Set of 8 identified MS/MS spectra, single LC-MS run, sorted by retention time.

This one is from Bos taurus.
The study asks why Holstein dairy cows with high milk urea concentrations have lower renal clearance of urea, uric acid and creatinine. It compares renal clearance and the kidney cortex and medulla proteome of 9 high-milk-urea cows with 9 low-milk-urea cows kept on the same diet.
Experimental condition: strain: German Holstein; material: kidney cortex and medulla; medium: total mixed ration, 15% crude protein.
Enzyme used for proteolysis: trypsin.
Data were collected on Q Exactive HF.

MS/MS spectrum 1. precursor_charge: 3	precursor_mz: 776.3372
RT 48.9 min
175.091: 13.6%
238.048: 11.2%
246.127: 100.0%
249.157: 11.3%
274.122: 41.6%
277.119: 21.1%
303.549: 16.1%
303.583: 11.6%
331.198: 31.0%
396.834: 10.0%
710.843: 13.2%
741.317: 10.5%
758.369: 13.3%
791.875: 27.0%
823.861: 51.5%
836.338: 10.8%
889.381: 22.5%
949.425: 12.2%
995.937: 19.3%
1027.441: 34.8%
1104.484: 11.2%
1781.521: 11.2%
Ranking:
* C(pam)VFEMPNENDKLNDM(ox)EPSK (prob. 90%)
Identified fragments: 331.198 [y3], 836.338 [y7], 949.425 [y8], 823.861 [y14 2+], 889.381 [y15 2+], 1027.441 [y17 2+], 274.122 [b2], 246.127 [a2], 277.119 [FE internal]

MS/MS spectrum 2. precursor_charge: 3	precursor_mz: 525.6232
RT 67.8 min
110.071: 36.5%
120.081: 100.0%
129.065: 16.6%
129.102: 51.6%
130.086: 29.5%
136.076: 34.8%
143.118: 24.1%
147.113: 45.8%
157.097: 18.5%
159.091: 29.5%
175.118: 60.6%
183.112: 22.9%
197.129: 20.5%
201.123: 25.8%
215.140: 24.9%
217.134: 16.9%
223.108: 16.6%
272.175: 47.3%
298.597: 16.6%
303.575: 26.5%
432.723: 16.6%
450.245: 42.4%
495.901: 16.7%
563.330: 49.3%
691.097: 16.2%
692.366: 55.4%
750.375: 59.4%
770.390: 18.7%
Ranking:
* LTAQVEQLELFQR (prob. 95%)
Identified fragments: 175.118 [y1], 450.245 [y3], 563.330 [y4], 692.366 [y5], 215.140 [b2], 770.390 [b7], 197.129 [b2-H2O], 120.081 [F immonium]

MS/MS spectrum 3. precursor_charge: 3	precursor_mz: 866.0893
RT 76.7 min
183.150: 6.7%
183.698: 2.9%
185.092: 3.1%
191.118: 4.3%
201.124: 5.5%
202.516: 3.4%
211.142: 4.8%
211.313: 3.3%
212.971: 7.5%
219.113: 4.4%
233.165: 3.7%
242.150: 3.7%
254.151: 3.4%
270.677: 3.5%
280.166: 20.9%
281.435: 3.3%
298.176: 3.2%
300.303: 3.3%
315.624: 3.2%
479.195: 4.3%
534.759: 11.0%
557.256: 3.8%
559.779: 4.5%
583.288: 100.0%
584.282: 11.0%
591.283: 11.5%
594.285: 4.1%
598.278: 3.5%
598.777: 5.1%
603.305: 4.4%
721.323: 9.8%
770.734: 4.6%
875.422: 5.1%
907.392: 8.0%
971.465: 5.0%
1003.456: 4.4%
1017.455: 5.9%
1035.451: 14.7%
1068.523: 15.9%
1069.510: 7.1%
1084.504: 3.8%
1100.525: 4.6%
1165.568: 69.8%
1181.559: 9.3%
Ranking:
* FAMELEGEQPLSVPPSTNSMLYR (prob. 90%)
Identified fragments: 971.465 [y8], 1068.523 [y9], 534.759 [y9 2+], 1165.568 [y10], 583.288 [y10 2+], 219.113 [b2], 479.195 [b4], 721.323 [b6], 907.392 [b8], 1035.451 [b9], 191.118 [a2], 183.150 [PL-CO internal], 185.092 [PS internal], 201.124 [LS internal], 211.142 [PL internal], 280.166 [PLS-H2O internal], 298.176 [PLS internal]

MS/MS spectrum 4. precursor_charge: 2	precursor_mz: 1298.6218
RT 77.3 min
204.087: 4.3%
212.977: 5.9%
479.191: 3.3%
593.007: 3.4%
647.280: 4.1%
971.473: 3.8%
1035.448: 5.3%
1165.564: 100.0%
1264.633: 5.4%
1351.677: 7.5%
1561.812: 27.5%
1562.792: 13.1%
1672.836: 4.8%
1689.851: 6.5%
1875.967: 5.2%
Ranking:
* FAMELEGEQPLSVPPSTNSMLYR (prob. 90%)
Identified fragments: 971.473 [y8], 1165.564 [y10], 1264.633 [y11], 1351.677 [y12], 1561.812 [y14], 1689.851 [y15], 479.191 [b4], 1035.448 [b9], 1672.836 [y15-NH3]

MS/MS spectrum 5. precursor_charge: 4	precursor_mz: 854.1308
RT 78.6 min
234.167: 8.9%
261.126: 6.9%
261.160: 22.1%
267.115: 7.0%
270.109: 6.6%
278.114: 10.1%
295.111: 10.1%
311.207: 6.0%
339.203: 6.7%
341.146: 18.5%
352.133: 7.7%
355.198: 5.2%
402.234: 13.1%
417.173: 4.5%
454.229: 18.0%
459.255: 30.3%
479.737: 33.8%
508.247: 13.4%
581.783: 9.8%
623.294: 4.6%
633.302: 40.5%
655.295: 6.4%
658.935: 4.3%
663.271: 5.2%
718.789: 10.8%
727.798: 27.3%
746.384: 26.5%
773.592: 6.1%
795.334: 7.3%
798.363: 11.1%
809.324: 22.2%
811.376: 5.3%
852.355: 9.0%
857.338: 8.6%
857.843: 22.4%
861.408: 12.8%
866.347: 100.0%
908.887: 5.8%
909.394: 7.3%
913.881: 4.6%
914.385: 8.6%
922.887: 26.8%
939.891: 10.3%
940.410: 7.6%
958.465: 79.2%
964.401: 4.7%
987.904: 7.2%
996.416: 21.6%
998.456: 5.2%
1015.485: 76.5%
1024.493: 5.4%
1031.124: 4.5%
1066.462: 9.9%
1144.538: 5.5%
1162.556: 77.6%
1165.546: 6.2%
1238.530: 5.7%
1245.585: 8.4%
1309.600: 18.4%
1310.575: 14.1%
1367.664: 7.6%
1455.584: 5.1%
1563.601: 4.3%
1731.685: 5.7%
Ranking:
* LFPAGLDQTDMHGDSEYNIM(ox)FGPDIC(pam)GPGTK (prob. 85%)
Identified fragments: 402.234 [y4], 459.255 [y5], 633.302 [y6], 746.384 [y7], 861.408 [y8], 958.465 [y9], 479.737 [y9 2+], 1015.485 [y10], 508.247 [y10 2+], 1162.556 [y11], 581.783 [y11 2+], 1309.600 [y12], 655.295 [y12 2+], 261.160 [b2], 996.416 [b18 2+], 998.456 [y10-NH3], 1144.538 [y11-H2O], 1245.585 [y12-CH4SO], 987.904 [b18-NH3 2+], 261.126 [IM(ox) internal], 267.115 [M(ox)F-CO internal], 270.109 [GPD internal], 278.114 [YN internal], 295.111 [M(ox)F internal], 339.203 [PAGL internal], 352.133 [M(ox)FG internal], 417.173 [FGPD internal], 454.229 [PAGLD internal]

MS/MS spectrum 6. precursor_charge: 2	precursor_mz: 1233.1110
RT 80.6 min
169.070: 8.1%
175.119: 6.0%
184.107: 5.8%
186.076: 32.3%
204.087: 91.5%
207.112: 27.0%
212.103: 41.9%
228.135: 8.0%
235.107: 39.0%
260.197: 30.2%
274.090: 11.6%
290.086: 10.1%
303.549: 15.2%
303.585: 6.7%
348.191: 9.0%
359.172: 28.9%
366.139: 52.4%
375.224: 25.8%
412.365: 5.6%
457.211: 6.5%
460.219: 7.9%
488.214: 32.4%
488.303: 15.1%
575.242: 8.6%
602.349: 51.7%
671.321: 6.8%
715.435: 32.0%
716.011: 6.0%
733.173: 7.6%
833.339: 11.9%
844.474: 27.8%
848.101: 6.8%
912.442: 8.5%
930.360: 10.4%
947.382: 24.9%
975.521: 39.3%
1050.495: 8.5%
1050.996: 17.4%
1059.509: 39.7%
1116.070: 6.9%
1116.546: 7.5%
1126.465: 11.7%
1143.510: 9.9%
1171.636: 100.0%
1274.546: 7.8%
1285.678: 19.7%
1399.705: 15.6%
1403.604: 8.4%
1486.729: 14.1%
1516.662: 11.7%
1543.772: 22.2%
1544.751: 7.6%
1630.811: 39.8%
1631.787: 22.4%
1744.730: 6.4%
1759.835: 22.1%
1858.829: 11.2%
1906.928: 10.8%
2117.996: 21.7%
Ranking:
* AYIPNFESGSNNPVMEINLDLK (prob. 90%)
Identified fragments: 260.197 [y2], 375.224 [y3], 488.303 [y4], 602.349 [y5], 715.435 [y6], 844.474 [y7], 975.521 [y8], 1171.636 [y10], 1285.678 [y11], 1399.705 [y12], 1486.729 [y13], 1543.772 [y14], 1630.811 [y15], 1759.835 [y16], 1906.928 [y17], 2117.996 [y19], 1059.509 [y19 2+], 1116.070 [y20 2+], 235.107 [b2], 348.191 [b3], 1050.495 [y19-H2O 2+], 1050.996 [y19-NH3 2+], 207.112 [a2], 184.107 [PN-CO internal], 212.103 [PN internal], 228.135 [IN internal], 359.172 [PNF internal], 457.211 [PVME internal], 488.214 [PNFE internal], 575.242 [PNFES internal]

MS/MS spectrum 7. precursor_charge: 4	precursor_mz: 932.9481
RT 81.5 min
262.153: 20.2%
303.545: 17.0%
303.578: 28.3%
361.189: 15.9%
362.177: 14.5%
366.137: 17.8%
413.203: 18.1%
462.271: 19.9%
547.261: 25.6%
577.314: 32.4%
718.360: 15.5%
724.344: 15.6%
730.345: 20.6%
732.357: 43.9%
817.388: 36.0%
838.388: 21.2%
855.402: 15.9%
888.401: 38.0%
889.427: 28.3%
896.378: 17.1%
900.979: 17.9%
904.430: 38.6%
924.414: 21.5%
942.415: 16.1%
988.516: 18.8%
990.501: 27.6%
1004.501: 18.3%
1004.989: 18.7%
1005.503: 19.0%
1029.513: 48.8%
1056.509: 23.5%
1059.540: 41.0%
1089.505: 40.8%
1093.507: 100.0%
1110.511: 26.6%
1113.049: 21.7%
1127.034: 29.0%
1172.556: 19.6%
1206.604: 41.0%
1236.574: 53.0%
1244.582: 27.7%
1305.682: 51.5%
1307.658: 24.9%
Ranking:
* KIGYNPDTVAFVPISGWNGDDM(ox)LEPSANM(ox)PWFK (prob. 90%)
Identified fragments: 577.314 [y4], 724.344 [y5], 838.388 [y6], 1093.507 [y9], 547.261 [y9 2+], 942.415 [y16 2+], 462.271 [b4], 889.427 [b8], 988.516 [b9], 1059.540 [b10], 1206.604 [b11], 1305.682 [b12], 1029.513 [y9-CH4SO], 413.203 [PDTV internal]

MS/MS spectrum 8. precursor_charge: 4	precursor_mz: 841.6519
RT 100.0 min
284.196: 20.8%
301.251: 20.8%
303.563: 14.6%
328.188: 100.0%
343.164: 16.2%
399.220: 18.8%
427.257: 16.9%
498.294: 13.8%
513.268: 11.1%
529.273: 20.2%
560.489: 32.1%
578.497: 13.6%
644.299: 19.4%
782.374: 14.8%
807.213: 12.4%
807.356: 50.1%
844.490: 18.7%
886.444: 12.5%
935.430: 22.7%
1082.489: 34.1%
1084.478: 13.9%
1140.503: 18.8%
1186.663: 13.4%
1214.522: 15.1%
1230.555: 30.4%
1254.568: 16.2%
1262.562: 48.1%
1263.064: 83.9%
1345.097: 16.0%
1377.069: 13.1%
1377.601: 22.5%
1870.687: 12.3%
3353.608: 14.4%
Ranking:
* VDIVAINDPFIDLHYM(ox)VYM(ox)FQYDSTHGK (prob. 90%)
Identified fragments: 529.273 [y5], 644.299 [y6], 807.356 [y7], 935.430 [y8], 1082.489 [y9], 1140.503 [y18 2+], 1262.562 [y20 2+], 328.188 [b3], 427.257 [b4], 498.294 [b5], 284.196 [IVA internal], 343.164 [IND internal], 1263.064 [y20 2+ isotope]